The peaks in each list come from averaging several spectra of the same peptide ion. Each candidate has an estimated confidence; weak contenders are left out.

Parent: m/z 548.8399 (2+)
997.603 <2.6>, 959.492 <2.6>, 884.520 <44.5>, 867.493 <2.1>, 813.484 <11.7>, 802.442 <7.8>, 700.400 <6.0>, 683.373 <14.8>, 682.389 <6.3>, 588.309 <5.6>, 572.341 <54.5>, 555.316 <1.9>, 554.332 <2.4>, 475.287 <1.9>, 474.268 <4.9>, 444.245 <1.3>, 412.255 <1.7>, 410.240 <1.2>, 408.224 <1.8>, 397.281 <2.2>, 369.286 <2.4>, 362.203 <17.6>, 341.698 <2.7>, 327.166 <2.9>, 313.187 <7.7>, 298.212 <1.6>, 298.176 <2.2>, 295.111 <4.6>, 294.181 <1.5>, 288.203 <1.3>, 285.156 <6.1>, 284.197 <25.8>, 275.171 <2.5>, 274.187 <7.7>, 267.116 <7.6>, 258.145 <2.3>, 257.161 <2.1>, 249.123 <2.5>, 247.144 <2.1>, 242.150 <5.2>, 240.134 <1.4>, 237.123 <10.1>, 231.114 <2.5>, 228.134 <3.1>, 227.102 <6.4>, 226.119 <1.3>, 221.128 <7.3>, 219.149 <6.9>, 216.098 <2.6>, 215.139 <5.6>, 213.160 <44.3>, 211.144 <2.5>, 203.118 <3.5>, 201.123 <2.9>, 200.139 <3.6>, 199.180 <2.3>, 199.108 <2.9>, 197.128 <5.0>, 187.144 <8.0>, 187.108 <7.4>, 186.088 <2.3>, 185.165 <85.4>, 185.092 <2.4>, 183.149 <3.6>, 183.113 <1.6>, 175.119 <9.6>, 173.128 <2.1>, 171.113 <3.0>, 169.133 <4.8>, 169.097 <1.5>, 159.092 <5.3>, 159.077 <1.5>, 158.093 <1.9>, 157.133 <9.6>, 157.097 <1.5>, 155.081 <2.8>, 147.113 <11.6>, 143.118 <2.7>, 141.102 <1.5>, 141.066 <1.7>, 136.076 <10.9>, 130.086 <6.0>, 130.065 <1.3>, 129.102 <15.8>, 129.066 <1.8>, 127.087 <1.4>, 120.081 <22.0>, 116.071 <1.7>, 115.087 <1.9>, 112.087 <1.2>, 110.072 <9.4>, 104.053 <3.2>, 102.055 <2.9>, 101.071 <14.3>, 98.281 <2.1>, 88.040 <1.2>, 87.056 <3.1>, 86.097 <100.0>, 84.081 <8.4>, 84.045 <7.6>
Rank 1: VIALQPISQK [0.99]
Mods: none; Formula: C50H89N13O14; Explained intensity: 68%; Bonds covered: 9 of 9; Protein: 7-carboxy-7-deazaguanine synthase (queE, P64554); Taxon: Escherichia coli
Fragment assignments:
84.045 → imm. Q-17
84.081 → imm. K-17
86.097 → imm. L/I
101.071 → imm. Q
129.102 → y1-18
130.086 → y1-17
147.113 → y1
173.128 → int(IS-28)
183.113 → int(IS-18)
183.149 → int(PI-28)
185.165 → a2
201.123 → int(IS)
211.144 → int(PI)
213.160 → b2
216.098 → int(SQ)
226.119 → int(QP)
242.150 → int(LQ)
257.161 → y2-18
258.145 → y2-17
275.171 → y2
284.197 → b3
298.176 → int(PIS)
298.212 → int(IAL)
313.187 → int(ALQ)
341.698 → y6-18(2+)
362.203 → y3
369.286 → a4
397.281 → b4
410.240 → int(ALQP)
475.287 → y4
554.332 → y5-18
555.316 → y5-17
572.341 → y5
682.389 → y6-18
683.373 → y6-17
700.400 → y6
813.484 → y7
867.493 → y8-17
884.520 → y8
997.603 → y9

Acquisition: The sample analysed here came from Escherichia coli. Spectra were acquired by HCD fragmentation.